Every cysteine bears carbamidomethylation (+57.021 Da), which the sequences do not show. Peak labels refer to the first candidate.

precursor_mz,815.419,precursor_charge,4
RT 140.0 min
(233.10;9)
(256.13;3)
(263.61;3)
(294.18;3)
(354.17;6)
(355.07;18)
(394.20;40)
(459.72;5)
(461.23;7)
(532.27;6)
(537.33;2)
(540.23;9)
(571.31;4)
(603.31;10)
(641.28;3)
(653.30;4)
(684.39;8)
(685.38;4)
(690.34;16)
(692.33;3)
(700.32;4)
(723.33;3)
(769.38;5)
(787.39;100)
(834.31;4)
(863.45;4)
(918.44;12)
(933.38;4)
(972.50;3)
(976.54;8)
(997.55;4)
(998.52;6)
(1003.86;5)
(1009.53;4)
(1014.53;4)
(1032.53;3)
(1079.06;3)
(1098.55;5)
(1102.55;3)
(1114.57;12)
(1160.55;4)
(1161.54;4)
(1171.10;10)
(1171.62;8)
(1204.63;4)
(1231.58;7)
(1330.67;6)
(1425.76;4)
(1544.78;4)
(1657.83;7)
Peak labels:
- 233.10: b2
- 256.13: internal PSA
- 394.20: y8^2
- 459.72: y9^2
- 461.23: y4
- 532.27: y5
- 603.31: y6
- 690.34: y7
- 769.38: y8-H2O
- 787.39: y8
- 834.31: b7
- 918.44: y9
- 933.38: b8
- 1009.53: y28^3
- 1014.53: b18^2
- 1079.06: b19^2
- 1102.55: y11
- 1114.57: b20^2
- 1160.55: b10
- 1161.54: b10+i
- 1171.10: b21^2
- 1204.63: y23-NH3^2
- 1231.58: b11
- 1330.67: b12
- 1544.78: b14
- 1657.83: b15
Possible identities:
1) TMLDEEDVKVAVDVLKELEALMPSAAGQEK (99%)
Mods: none
Formula: C140H236N34O50S2
Calculated mass: 3257.6411 Da
Share of listed intensity explained: 71%
Cleavages seen: 17 of 29
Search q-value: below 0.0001
Order not shown by the fragments: T1-M2, L3-D7, K9-V10, D13-V14, K16-L18, G27-K30

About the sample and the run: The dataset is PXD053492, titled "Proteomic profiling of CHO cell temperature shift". The sample was sourced from Cricetulus griseus. The peptides come from proteins digested with trypsin. Recorded with HCD fragmentation (instrument: Orbitrap Eclipse).